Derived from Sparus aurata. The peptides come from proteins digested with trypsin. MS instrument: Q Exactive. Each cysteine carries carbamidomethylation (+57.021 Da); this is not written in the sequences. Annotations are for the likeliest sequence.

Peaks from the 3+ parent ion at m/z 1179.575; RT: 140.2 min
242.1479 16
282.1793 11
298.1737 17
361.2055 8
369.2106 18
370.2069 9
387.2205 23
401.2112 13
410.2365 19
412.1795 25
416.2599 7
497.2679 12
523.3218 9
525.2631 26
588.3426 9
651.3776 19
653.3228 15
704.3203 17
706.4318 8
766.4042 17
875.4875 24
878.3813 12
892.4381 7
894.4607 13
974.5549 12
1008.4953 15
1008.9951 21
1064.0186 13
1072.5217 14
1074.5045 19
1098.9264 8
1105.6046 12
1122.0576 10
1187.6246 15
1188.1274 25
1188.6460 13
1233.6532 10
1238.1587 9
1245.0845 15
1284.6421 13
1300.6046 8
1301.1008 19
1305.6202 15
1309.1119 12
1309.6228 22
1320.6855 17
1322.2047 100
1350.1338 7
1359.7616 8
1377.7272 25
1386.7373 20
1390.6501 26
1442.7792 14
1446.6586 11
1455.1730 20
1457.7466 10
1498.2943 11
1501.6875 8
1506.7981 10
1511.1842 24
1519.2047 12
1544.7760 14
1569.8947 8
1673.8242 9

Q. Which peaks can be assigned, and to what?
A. {"416.2599": "y3 +QLR", "588.3426": "y5 +TA", "875.4875": "y8 +SSL", "974.5549": "y9 +V", "1105.6046": "y10 +M", "1233.6532": "y11 +Q", "1320.6855": "y12 +S", "1457.7466": "y13 +H", "1544.7760": "y14 +S", "1008.4953": "y18 2+", "1072.5217": "y19 2+ +Q", "1122.0576": "y20 2+ +V", "1245.0845": "y22 2+ +DM", "1309.1119": "y23 2+ +Q", "1390.6501": "y24 2+ +Y", "1455.1730": "y25 2+ +E", "1519.2047": "y26 2+ +Q", "1074.5045": "y28 3+ +AL", "387.2205": "b4", "892.4381": "y16-NH3 2+", "1064.0186": "y19-NH3 2+", "1300.6046": "y23-NH3 2+", "1446.6586": "y25-NH3 2+", "298.1737": "b3-H2O", "369.2106": "b4-H2O", "1008.9951": "y18 2+ M+1", "1301.1008": "y23-NH3 2+ M+1", "1309.6228": "y23 2+ M+1"}

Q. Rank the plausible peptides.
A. LTTALQEYQDMVQSQQQSHSQMVSSLTAQLR, probability 0.99